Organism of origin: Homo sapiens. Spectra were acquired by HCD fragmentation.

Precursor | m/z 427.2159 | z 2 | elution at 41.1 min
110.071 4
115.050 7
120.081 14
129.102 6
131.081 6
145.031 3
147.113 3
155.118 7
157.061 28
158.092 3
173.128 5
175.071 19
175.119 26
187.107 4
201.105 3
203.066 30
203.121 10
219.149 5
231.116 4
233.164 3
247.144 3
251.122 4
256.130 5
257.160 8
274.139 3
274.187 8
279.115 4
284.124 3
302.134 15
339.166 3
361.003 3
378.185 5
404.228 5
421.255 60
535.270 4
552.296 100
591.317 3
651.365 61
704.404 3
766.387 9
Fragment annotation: [(175.119, "y1 +R"), (274.187, "y2 +V"), (421.255, "y3 +F"), (552.296, "y4 +M"), (651.365, "y5 +V"), (766.387, "y6 +D"), (203.066, "b2 +SD"), (302.134, "b3 +V"), (158.092, "y1-17"), (257.160, "y2-17"), (404.228, "y3-17"), (535.270, "y4-17"), (284.124, "b3-18"), (175.071, "a2"), (274.139, "a3"), (203.121, "internal-VM-28"), (219.149, "internal-FV-28"), (231.116, "internal-VM"), (247.144, "internal-FV"), (251.122, "internal-MF-28"), (279.115, "internal-MF"), (378.185, "internal-VMF"), (120.081, "Imm-F")]
Possible identities:
* SDVMFVR (prob. 0.99)
Mods: none | Theoretical neutral mass: 852.4164 Da | Precursor error: +1.0 ppm | Backbone bonds with an ion: 6 of 6 | Protein: pre-mRNA splicing regulator USH1G (USH1G, Q495M9) | Location: 251-257 | Order not shown by the fragments: none